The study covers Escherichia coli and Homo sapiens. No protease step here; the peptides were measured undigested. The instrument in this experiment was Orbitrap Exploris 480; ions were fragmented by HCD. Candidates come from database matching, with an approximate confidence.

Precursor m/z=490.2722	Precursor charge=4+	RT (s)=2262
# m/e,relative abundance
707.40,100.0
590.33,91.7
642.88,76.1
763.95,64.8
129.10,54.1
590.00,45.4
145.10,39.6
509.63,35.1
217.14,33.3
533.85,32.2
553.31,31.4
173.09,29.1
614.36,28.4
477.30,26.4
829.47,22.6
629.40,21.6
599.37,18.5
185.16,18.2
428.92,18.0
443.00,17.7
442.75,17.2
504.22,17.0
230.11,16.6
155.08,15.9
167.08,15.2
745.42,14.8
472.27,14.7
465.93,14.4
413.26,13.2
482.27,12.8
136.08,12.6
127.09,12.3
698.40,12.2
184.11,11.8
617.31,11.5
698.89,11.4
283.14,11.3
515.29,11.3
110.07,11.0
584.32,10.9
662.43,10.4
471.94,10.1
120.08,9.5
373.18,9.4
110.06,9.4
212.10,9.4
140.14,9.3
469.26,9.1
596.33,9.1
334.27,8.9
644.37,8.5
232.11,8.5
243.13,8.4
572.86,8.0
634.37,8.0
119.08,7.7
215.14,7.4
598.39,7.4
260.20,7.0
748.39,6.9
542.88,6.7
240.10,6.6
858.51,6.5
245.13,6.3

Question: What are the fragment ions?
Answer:
707.40,y12++
642.88,y11++
763.95,y13++
145.10,a2
509.63,y13+++
217.14,int(ML-CO)
533.85,y9++
553.31,y14+++
173.09,b2
477.30,y8++
829.47,y14++
599.37,y10++
428.92,y11+++
230.11,int(TQ)
155.08,b2-H2O
472.27,y12+++ isotope
413.26,y7++
698.40,y12-H2O++
698.89,y12-NH3++
283.14,b3-H2O
471.94,y12+++
212.10,int(TQ-H2O)
243.13,int(LE)
634.37,y11-NH3++
215.14,int(LE-CO)
245.13,int(ML)

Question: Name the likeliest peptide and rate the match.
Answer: ATQMLESMIKKPRPTRA
Est. probability: 99%

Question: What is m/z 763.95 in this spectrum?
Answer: m/z 763.95 = y13++; the last 13 residues (LESMIKKPRPTRA), charge 2+.

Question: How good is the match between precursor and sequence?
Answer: Using the theoretical m/z of 490.2723, one obtains an error of -0.2 ppm.

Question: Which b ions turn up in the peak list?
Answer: b2.